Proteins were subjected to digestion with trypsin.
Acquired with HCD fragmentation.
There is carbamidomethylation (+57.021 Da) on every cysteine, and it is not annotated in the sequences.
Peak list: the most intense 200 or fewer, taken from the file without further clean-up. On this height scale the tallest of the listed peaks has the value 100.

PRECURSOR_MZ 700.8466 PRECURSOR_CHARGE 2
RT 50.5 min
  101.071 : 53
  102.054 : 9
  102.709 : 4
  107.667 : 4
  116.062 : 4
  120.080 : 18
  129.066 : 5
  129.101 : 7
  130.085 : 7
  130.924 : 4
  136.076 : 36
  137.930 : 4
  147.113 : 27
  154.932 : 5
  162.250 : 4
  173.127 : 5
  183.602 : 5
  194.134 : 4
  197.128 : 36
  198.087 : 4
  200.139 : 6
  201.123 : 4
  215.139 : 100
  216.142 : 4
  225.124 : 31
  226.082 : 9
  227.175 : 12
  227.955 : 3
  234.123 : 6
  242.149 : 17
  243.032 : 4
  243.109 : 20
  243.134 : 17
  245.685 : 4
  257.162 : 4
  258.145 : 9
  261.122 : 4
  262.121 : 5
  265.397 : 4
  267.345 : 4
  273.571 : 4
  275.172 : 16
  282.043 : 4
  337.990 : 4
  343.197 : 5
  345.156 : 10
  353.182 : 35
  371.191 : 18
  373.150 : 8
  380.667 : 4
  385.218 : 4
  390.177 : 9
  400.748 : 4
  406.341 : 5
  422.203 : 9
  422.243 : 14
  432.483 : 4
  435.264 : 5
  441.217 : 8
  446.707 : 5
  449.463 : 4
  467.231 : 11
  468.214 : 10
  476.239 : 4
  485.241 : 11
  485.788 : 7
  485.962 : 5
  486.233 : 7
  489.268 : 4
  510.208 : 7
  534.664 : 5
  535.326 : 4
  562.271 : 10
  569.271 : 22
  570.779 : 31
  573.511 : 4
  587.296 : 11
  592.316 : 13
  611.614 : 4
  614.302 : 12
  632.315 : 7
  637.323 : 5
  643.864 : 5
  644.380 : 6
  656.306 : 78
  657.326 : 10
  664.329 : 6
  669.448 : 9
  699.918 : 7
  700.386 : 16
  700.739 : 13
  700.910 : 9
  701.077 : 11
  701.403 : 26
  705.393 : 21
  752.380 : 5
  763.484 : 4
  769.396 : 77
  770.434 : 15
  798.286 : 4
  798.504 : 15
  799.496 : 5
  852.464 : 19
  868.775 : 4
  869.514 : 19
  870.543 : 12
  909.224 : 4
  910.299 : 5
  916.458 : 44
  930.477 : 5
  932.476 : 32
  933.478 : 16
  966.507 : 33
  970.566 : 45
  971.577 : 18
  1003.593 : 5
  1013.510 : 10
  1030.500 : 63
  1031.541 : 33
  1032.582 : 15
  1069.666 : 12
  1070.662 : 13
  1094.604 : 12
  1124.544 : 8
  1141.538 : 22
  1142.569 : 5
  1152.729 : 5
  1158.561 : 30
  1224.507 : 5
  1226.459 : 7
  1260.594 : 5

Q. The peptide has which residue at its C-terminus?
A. Lysine, written K.

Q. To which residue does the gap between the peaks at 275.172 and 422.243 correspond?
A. Between the peaks lies a gap of 147.071, matching phenylalanine (F), for which the residue mass is 147.068.

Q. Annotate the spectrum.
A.
- 147.113: y1
- 275.172: y2
- 422.243: y3
- 569.271: y4
- 656.306: y5
- 769.396: y6
- 916.458: y7
- 1030.500: y8
- 1158.561: y9
- 243.134: b2
- 371.191: b3
- 485.241: b4
- 632.315: b5
- 129.101: y1-H2O
- 130.085: y1-NH3
- 257.162: y2-H2O
- 258.145: y2-NH3
- 705.393: y6-CH4SO
- 852.464: y7-CH4SO
- 966.507: y8-CH4SO
- 1141.538: y9-NH3
- 570.779: y9-H2O 2+
- 225.124: b2-H2O
- 353.182: b3-H2O
- 467.231: b4-H2O
- 468.214: b4-NH3
- 614.302: b5-H2O
- 102.054: a1
- 215.139: a2
- 343.197: a3
- 173.127: int. LS-CO
- 201.123: int. LS
- 242.149: int. LQ
- 243.109: int. QN
- 390.177: int. QNF
- 101.071: imm(Q)
- 120.080: imm(F)
- 216.142: a2 iso1

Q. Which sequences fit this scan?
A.
1) ELQNFLSM(+15.99)FQK: 99%